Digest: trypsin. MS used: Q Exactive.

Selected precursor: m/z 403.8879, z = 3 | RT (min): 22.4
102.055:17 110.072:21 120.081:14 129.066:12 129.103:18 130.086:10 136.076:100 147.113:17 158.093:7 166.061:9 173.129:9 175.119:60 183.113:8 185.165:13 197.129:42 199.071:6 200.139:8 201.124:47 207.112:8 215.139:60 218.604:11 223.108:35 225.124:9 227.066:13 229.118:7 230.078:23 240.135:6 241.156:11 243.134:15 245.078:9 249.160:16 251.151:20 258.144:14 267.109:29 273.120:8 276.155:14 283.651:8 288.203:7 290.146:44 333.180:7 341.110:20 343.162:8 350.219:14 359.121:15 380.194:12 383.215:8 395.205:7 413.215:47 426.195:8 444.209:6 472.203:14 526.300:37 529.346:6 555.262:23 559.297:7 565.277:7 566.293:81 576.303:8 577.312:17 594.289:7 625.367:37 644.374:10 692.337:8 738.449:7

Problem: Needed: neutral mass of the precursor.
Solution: Take the m/z, subtract 1.00728, multiply what remains by 3, and you get 1208.642 Da.

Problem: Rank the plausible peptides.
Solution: IEDNIVIHEK
Confidence: 0.99
Other contenders: nothing close

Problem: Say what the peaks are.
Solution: 147.113 y1, 276.155 y2, 413.215 y3, 207.112 y3++, 526.300 y4, 625.367 y5, 738.449 y6, 243.134 b2, 472.203 b4, 129.103 y1-H2O, 130.086 y1-NH3, 258.144 y2-H2O, 395.205 y3-H2O, 225.124 b2-H2O, 215.139 a2, 444.209 a4, 341.110 EDN-H2O internal, 343.162 DNI internal, 350.219 VIH internal, 359.121 EDN internal, 380.194 IHE internal, 102.055 immonium E, 110.072 immonium H